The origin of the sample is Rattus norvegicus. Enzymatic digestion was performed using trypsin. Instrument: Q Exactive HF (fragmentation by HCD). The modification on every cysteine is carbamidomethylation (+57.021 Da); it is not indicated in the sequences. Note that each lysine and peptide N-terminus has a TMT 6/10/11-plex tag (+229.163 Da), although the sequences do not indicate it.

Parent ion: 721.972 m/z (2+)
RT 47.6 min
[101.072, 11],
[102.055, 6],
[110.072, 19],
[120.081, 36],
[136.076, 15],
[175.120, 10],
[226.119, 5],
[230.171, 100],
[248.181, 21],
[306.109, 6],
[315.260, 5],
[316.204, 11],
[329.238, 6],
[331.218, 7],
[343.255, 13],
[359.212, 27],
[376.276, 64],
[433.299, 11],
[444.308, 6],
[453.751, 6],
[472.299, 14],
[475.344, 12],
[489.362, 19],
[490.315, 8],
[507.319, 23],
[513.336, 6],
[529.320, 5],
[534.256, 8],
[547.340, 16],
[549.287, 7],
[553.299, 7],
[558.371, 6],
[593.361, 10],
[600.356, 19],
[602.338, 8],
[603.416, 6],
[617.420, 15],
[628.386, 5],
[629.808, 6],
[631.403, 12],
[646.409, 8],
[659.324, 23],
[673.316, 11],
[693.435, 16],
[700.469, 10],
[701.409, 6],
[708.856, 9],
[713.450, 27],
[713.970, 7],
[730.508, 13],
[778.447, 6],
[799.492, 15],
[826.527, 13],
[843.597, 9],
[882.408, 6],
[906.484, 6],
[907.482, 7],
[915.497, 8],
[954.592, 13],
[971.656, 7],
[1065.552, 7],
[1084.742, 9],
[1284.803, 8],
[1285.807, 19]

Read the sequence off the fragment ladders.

The precursor appears at m/z 721.972 with charge 2+; its neutral mass is 1441.929 Da.

From the C-terminus, the y series, with water plus one proton (19.018) as its origin:
y1 376.276: +357.258 = K(+229.16)
y2 489.362: +113.086 = L/I
y3 617.420: +128.058 = Q
y4 730.508: +113.088 = L/I
y5 843.597: +113.089 = L/I
y6 971.656: +128.059 = Q
y7 1084.742: +113.086 = L/I
Step from the final y ion to the whole peptide (MH+): 358.19 = E with the terminal +229.16

b-ion series, N-terminus onward, starting at 1.007 (a proton):
b1 359.212: +358.205 = E with the terminal +229.16
b2 472.299: +113.087 = L/I
b3 600.356: +128.057 = Q
b4 713.450: +113.094 = L/I
b5 826.527: +113.077 = L/I
b6 954.592: +128.065 = Q
Last b -> MH+ - H2O (whole peptide): 470.33 = a gap that could be K(+229.16) + L/I

The peptide that matches is EIQLLQLK, with a calculated mass of 1441.927 Da. Telling L from I takes more than these masses.

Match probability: 0.99
Matched peaks:
cleaved tag: 230.171
y1+: 376.276
b4+: 713.450
b1+: 359.212
b3+: 600.356
y2+: 489.362
y3+: 617.420
b2+: 472.299
b5+: 826.527
b6+: 954.592
y4+: 730.508
Q immonium: 101.072
y5+: 843.597
y7+: 1084.742
y6+: 971.656
a1+: 331.218
E immonium: 102.055
a2+: 444.308